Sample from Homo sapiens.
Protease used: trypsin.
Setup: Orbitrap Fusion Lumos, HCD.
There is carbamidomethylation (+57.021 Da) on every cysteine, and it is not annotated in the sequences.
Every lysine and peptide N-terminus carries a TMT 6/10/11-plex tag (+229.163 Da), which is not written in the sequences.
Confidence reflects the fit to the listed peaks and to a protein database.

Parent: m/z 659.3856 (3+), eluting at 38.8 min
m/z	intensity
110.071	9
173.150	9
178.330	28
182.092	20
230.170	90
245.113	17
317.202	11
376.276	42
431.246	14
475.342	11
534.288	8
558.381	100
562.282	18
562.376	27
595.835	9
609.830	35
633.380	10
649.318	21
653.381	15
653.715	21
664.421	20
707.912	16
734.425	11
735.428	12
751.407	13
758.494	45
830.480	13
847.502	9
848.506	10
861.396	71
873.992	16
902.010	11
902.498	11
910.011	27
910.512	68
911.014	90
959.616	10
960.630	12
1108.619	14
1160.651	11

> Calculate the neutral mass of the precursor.
1975.135 Da, calculated as (m/z − 1.00728) × 3.

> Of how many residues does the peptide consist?
Number of residues: 12.

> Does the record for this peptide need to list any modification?
No, none.

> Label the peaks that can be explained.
{"230.170": "tag ion", "317.202": "b_1", "376.276": "y_1", "431.246": "b_2", "475.342": "y_2", "534.288": "a_3", "558.381": "y_6²⁺", "562.282": "b_3", "562.376": "y_3", "609.830": "b_7²⁺", "649.318": "b_4", "653.381": "precursor-H2O³⁺", "653.715": "precursor-NH3³⁺", "664.421": "y_8²⁺", "751.407": "b_10²⁺", "758.494": "y_5", "830.480": "y_11²⁺", "861.396": "b_6"}

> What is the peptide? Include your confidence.
SNMSPDKPVSVK (0.99)

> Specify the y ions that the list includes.
y1, y2, y3, y5, y6, y8 and y11.

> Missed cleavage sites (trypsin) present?
Zero missed sites.

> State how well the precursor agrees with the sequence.
The computed m/z is 659.3866; the error is therefore -1.6 ppm.